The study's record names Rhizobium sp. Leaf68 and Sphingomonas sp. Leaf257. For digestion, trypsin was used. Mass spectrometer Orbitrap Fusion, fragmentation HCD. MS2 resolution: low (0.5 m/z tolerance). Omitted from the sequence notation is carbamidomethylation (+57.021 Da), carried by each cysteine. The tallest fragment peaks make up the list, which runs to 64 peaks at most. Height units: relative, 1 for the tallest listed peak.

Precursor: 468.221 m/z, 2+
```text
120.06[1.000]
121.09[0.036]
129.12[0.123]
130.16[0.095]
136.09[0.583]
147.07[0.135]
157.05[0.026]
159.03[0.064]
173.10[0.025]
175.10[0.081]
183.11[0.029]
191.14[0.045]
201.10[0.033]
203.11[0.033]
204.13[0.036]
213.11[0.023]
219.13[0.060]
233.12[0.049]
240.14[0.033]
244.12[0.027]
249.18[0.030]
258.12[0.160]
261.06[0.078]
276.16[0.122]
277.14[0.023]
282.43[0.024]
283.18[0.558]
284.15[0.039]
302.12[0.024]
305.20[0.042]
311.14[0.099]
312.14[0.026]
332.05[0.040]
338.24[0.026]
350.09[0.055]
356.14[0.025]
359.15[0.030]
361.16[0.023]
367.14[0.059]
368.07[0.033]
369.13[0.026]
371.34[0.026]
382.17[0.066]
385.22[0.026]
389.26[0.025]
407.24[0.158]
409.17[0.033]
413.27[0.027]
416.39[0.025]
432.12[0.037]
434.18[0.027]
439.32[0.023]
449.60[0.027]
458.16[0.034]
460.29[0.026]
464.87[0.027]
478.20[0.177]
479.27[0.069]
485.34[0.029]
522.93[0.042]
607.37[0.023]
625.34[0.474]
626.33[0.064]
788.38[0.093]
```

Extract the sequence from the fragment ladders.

The precursor ion (m/z 468.221, charge 2+) has a neutral mass of 934.427 Da.

y ladder (C-terminus first), start = water + proton (19.018):
y1 147.07: +128.05 = K/Q
y2 276.16: +129.09 = E
y3 407.24: +131.08 = M
y4 478.20: +70.96 = A
y5 625.34: +147.14 = F
y6 788.38: +163.04 = Y
Beyond the last y ion, up to the whole peptide (MH+): 147.05 = F

b-ion series, N-terminus onward, starting at 1.007 (a proton):
b2 311.14: +310.13 = a gap that may be F + Y, or M(+15.99) + Y (this step gives no order)
b3 458.16: +147.02 = F

Result: FYFAMEK, 934.426 Da (calculated). The steps do not tell K from Q, so the letters chosen there are not shown by the ladders.

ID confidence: confident, 99%
Labelled peaks:
* 136.09 = Y immonium
* 283.18 = a(2)
* 625.34 = y(5)
* 478.20 = y(4)
* 258.12 = y(2)-H2O
* 407.24 = y(3)
* 147.07 = y(1)
* 129.12 = y(1)-H2O
* 276.16 = y(2)
* 311.14 = b(2)
* 788.38 = y(6)
* 479.27 = y(4)+i
* 626.33 = y(5)+i
* 458.16 = b(3)
* 607.37 = y(5)-H2O